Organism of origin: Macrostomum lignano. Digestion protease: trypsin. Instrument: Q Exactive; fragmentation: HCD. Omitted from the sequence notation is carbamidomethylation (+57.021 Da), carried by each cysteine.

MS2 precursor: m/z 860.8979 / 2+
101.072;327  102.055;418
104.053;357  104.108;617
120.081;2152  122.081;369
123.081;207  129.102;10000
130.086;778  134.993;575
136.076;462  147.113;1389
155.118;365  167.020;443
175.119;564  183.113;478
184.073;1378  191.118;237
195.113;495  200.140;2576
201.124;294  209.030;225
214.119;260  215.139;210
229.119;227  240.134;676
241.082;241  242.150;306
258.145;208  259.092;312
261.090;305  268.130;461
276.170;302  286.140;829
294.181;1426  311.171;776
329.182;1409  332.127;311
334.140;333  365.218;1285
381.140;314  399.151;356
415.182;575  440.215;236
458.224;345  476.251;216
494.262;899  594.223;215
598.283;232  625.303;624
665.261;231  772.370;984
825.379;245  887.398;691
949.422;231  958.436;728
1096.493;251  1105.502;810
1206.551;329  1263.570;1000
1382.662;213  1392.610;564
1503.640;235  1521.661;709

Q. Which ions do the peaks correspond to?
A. y1+ at 147.113, y2+ at 294.181, y3+ at 365.218, y4+ at 494.262, y5+ at 625.303, y6+ at 772.370, y7+ at 887.398, y8+ at 958.436, y9+ at 1105.502, y10+ at 1206.551, y11+ at 1263.570, y12+ at 1392.610, y13+ at 1521.661, y14++ at 825.379, b2+ at 200.140, b3+ at 329.182, b4+ at 458.224, b9+ at 949.422, b10+ at 1096.493, y1-H2O+ at 129.102, y1-NH3+ at 130.086, y2-H2O+ at 276.170, y4-H2O+ at 476.251, y13-H2O+ at 1503.640, b2-NH3+ at 183.113, b3-H2O+ at 311.171, b4-H2O+ at 440.215, b6-H2O+ at 598.283, int KE-H2O at 240.134, int EE-H2O at 241.082, int KE at 258.145, int EE at 259.092, int ME at 261.090, int MEA at 332.127, int FAD at 334.140, imm(E) at 102.055, imm(M) at 104.053, imm(F) at 120.081

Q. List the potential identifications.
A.
#1 AKEEGTFADFMEAFK (very strong, 99%)

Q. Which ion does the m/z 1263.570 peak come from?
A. The ion y11+ accounts for m/z 1263.570: the last 11 residues (GTFADFMEAFK), charge 1+.

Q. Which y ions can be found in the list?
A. y1, y2, y3, y4, y5, y6, y7, y8, y9, y10, y11, y12, y13 and y14.

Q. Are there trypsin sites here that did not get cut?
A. After K2; 1 in total.

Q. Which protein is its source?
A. EF-hand domain-containing protein (A0A1I8JSD6), residues 3 to 17; it is shared, with other genes numbering 6.